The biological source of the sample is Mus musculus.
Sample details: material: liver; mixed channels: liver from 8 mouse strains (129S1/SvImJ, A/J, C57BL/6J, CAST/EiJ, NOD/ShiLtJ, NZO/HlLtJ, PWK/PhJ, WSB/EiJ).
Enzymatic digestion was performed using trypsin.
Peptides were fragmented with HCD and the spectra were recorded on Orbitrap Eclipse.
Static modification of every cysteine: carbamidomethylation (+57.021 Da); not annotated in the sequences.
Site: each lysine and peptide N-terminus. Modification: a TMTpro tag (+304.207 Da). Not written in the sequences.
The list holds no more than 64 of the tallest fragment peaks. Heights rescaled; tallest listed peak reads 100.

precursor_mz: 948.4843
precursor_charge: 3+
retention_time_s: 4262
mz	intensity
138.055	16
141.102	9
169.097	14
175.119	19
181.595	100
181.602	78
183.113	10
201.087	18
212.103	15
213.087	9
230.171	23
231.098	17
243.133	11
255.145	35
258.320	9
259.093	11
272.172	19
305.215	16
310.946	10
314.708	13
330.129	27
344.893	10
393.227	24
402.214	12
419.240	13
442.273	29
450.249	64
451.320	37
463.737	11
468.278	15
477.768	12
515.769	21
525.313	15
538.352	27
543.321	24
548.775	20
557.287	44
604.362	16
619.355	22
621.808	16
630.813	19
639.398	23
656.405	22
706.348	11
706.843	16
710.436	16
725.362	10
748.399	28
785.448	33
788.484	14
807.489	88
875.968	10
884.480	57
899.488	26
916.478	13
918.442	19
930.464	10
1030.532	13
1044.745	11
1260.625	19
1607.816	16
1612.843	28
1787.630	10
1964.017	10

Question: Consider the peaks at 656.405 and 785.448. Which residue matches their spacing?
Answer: Spacing 129.043 -> glutamate (E), residue mass 129.043.

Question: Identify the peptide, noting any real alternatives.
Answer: HTIENMTETSMQTEVPATSK (99%)

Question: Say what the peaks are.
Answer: 305.215 = whole tag | 393.227 = b(4)(2+) | 442.273 = b(1) | 450.249 = b(5)(2+) | 451.320 = y(1) | 515.769 = b(6)(2+) | 525.313 = b(2)-H2O | 538.352 = y(2) | 543.321 = b(2) | 557.287 = b(7)-H2O(2+) | 621.808 = b(8)-H2O(2+) | 630.813 = b(8)(2+) | 639.398 = y(3) | 656.405 = b(3) | 710.436 = y(4) | 785.448 = b(4) | 807.489 = y(5) | 899.488 = b(5) | 1030.532 = b(6) | 1260.625 = b(8)

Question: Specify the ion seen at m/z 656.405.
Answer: Ion b(3) is the peak at m/z 656.405: the first 3 residues (HTI), charge 1+.

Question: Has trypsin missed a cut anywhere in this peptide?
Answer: Missed cleavages: none.

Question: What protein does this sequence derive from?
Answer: Cordon-bleu protein-like 1 (Cobll1, Q3UMF0), residues 851 to 870.

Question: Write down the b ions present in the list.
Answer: b1, b2, b3, b4, b5, b6 and b8.